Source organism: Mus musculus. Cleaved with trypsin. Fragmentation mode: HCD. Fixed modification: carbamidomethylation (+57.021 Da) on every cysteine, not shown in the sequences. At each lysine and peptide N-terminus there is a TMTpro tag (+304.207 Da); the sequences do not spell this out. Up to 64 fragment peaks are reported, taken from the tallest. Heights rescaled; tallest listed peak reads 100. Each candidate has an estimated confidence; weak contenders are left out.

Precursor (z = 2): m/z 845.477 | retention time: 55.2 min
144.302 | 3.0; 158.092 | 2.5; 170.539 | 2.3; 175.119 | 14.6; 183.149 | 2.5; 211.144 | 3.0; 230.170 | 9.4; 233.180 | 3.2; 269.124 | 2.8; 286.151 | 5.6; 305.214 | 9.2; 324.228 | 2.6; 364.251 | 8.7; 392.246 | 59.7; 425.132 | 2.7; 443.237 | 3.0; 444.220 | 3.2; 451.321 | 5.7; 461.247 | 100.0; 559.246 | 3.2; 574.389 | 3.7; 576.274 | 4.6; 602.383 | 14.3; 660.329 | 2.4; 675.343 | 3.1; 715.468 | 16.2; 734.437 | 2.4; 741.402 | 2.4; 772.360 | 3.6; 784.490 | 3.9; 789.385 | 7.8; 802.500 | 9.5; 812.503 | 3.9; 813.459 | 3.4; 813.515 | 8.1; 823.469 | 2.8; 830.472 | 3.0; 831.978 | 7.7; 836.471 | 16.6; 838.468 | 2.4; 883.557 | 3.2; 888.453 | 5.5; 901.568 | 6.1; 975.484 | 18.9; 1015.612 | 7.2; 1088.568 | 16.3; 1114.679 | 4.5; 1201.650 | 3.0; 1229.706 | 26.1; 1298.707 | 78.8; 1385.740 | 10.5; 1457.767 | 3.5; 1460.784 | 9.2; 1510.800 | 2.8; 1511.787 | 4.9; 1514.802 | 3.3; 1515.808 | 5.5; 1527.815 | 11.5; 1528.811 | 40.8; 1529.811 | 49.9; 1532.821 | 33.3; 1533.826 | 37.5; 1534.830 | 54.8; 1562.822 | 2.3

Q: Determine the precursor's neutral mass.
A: The calculation (m/z − 1.00728) × 2 returns 1688.939 Da.

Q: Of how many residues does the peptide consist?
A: 13 residues.

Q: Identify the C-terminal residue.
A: R = arginine.

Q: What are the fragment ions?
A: y1 (175.12), y4 (461.25), y5 (576.27), y6 (675.34), y7 (789.39), y8 (888.45), y9 (975.48), y10 (1088.57), y11 (1201.65), y12 (1298.71), b1 (392.25), b3 (602.38), b4 (715.47), b5 (802.50), b6 (901.57), b7 (1015.61), b8 (1114.68), b9 (1229.71), y1-NH3 (158.09), y2-NH3 (286.15), y4-H2O (443.24), y4-NH3 (444.22), y5-NH3 (559.25), y7-NH3 (772.36), b5-H2O (784.49), b6-H2O (883.56), a1 (364.25), a3 (574.39), prec-H2O++ (836.47), PL-CO internal (183.15), PL internal (211.14), PLL internal (324.23), intact tag (305.21)

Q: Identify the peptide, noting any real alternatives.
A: SPLLSVNVDGTQR
Assignment confidence: very strong

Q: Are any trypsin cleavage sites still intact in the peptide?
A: It has none.

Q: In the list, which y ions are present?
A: y1, y4, y5, y6, y7, y8, y9, y10, y11 and y12.

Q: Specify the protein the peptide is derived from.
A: Propionyl-CoA carboxylase alpha chain, mitochondrial (Pcca, Q91ZA3), residues 596 to 608.